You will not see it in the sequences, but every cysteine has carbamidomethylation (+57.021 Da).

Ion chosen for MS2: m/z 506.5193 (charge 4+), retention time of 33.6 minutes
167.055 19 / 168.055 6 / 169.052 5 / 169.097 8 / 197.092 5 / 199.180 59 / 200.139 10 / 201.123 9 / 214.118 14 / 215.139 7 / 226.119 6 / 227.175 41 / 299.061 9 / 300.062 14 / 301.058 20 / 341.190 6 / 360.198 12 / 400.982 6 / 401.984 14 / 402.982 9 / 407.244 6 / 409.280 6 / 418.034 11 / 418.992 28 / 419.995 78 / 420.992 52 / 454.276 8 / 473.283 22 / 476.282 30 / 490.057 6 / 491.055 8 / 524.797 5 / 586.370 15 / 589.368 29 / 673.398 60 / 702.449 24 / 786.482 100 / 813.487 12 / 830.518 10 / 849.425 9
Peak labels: 476.282 is y4 | 589.368 is y5 +L | 702.449 is y6 +L | 830.518 is y7 +Q | 524.797 is y9^2 +SM | 214.118 is b2 +VN | 813.487 is y7-NH3 | 407.244 is y7-NH3^2 | 197.092 is b2-NH3
Top candidate: VNLDKEFESMQLLSNKK (fairly high, 90%)
PTMs: none
Molecular formula: C88H147N23O29S
Error: +1.2 ppm
Matched intensity: 17%
Order taken from the database: V1-N2, L3-E8, S9-M10, S14-K17

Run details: The specimen is from Nicotiana benthamiana. Sample details: material: leaf. Proteolytic enzyme: trypsin. For these measurements the instrument was Q Exactive and fragmentation was done by HCD.